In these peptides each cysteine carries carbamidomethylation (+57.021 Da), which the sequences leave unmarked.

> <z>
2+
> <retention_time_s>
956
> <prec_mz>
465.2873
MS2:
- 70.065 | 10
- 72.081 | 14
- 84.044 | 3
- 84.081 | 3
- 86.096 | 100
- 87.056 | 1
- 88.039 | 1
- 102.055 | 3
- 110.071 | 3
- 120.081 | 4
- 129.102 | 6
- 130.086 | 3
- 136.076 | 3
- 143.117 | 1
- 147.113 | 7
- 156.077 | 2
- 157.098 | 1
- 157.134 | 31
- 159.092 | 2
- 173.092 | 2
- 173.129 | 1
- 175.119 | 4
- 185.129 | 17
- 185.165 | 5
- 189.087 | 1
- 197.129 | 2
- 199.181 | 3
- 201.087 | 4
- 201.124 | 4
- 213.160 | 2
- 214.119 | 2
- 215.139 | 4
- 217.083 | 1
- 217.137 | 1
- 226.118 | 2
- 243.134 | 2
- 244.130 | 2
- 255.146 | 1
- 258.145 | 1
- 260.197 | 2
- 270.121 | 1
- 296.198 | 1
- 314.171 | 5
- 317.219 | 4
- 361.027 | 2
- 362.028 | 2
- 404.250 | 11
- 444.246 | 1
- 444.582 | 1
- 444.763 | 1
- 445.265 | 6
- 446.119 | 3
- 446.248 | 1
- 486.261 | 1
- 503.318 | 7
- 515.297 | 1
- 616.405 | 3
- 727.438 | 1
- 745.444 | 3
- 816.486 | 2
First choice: IAELVKEK
Assignment confidence: 75%
Other possibilities: LAEIVSGLK [10%]
Ions assigned (top candidate): 147.11 = y1+ | 404.25 = y3+ | 503.32 = y4+ | 616.41 = y5+ | 745.44 = y6+ | 816.49 = y7+ | 185.13 = b2+ | 314.17 = b3+ | 129.10 = y1-H2O+ | 130.09 = y1-NH3+ | 258.15 = y2-H2O+ | 727.44 = y6-H2O+ | 157.13 = a2+ | 173.09 = int. AE-CO | 185.17 = int. LV-CO | 201.09 = int. AE | 213.16 = int. LV | 215.14 = int. EL-CO | 243.13 = int. EL | 72.08 = imm V | 84.04 = imm E-H2O | 84.08 = imm K-NH3 | 86.10 = imm L/I | 102.06 = imm E

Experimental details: The protease used was trypsin. Acquired on Q Exactive with HCD.